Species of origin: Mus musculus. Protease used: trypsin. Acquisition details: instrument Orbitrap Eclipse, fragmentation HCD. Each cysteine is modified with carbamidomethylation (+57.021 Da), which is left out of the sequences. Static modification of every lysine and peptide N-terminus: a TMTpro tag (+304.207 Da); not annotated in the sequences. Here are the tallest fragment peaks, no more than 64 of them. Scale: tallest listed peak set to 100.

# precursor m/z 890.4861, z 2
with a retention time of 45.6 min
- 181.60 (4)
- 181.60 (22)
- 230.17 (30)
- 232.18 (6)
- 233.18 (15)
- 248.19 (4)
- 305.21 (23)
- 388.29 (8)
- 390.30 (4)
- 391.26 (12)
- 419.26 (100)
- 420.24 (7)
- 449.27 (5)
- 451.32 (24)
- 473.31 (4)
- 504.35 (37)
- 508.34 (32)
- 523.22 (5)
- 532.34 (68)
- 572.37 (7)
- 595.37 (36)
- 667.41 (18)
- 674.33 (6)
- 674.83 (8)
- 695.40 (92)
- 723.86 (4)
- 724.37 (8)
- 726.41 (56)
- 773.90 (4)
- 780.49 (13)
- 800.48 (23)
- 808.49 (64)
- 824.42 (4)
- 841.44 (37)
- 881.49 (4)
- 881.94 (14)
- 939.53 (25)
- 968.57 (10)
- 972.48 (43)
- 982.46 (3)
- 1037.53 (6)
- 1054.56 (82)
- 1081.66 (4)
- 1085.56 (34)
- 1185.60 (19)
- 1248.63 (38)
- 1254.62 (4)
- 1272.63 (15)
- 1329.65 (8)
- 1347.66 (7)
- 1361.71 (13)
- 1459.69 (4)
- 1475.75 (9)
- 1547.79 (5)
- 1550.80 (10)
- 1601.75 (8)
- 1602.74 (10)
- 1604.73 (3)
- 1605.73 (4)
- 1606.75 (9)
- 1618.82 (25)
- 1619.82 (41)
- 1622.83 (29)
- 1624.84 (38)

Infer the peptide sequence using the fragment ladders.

The precursor ion at m/z 890.4861 carries charge 2+, so its neutral mass is 1778.958 Da.

In the y series, reading runs from the C-terminus and begins at water plus a proton (19.018):
y1 451.32: +432.30 = K(+304.21)
y2 508.34: +57.02 = G
y3 595.37: +87.03 = S
y4 726.41: +131.04 = M
y5 841.44: +115.03 = D
y6 972.48: +131.04 = M
y7 1085.56: +113.08 = L/I
y8 1248.63: +163.07 = Y
y9 1361.71: +113.08 = L/I
Gap from the last y ion to MH+: 418.25 = N with the terminal +304.21

Take a proton (1.007) as the start and read the b series from the N-terminus:
b1 419.26: +418.25 = N with the terminal +304.21
b2 532.34: +113.08 = L/I
b3 695.40: +163.06 = Y
b4 808.49: +113.09 = L/I
b5 939.53: +131.04 = M
b6 1054.56: +115.03 = D
b7 1185.60: +131.04 = M
b8 1272.63: +87.03 = S
b9 1329.65: +57.02 = G
Whole peptide (MH+, less water) minus the last b ion: 432.30 = K(+304.21)

The peptide in the match is NIYLMDMSGK, at 1778.956 Da by calculation. Caveat: nothing in these steps tells L from I.

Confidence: firm, 99%
Peaks accounted for: 419.26 (b1), 695.40 (b3), 1054.56 (b6), 532.34 (b2), 808.49 (b4), 726.41 (y4), 972.48 (y6), 1248.63 (y8), 841.44 (y5), 504.35 (a2), 595.37 (y3), 1085.56 (y7), 508.34 (y2), 939.53 (b5), 451.32 (y1), 305.21 (cleaved tag), 1185.60 (b7), 667.41 (a3), 1272.63 (b8), 1361.71 (y9), 780.49 (a4), 391.26 (a1), 1329.65 (b9), 1037.53 (b6-NH3), 523.22 (int. YLMD), 881.49 (prec-H2O(2+)), 824.42 (y5-NH3), 1254.62 (b8-H2O)